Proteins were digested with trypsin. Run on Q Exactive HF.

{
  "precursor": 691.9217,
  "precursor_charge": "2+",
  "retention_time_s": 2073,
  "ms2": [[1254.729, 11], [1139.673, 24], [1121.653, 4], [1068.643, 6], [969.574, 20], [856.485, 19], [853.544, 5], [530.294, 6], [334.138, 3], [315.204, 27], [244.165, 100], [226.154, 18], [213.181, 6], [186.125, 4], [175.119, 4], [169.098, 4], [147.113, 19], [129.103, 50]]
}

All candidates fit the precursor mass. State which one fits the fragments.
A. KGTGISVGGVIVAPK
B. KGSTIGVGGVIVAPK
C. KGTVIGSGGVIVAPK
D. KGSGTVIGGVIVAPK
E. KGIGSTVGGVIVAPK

D. Number of matched b and y ions: 9 for A, 9 for B, 9 for C, 11 for D and 9 for E.

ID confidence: 99%
Peak annotations: 147.113 = y(1), 244.165 = y(2), 315.204 = y(3), 853.544 = y(9), 1254.729 = y(14), 186.125 = b(2), 530.294 = b(6), 856.485 = b(10), 969.574 = b(11), 1068.643 = b(12), 1139.673 = b(13), 129.103 = y(1)-18, 226.154 = y(2)-18, 169.098 = b(2)-17, 1121.653 = b(13)-18